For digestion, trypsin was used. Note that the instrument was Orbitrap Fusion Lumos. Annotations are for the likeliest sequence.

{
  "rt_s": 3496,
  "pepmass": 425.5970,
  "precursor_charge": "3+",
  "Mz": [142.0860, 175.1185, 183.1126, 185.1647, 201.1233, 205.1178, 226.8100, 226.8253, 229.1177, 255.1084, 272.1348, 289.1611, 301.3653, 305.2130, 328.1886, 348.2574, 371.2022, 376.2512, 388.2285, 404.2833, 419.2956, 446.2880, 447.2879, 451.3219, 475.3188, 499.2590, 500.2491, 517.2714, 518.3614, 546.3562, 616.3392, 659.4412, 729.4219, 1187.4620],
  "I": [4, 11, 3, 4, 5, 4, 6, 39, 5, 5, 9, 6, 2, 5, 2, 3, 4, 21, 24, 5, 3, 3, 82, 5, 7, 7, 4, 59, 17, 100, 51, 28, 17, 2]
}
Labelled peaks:
y1: 175.1185
internal VE-CO: 201.1233
internal VE: 229.1177
y2-NH3: 272.1348
y2: 289.1611
tag ion: 305.2130
internal VEV: 328.1886
a1: 348.2574
y3-NH3: 371.2022
b1: 376.2512
y3: 388.2285
a2: 419.2956
b2: 447.2879
y4-H2O: 499.2590
y4-NH3: 500.2491
y4: 517.2714
a3: 518.3614
b3: 546.3562
y5: 616.3392
b4: 659.4412
y6: 729.4219
Possible sequences:
- [TMTpro]-AAVLVEVNR (0.99)
Molecular formula: C50[13C]7H100N14[15N]2O16 | Explained intensity: 84% | Observed mass: 1273.769 Da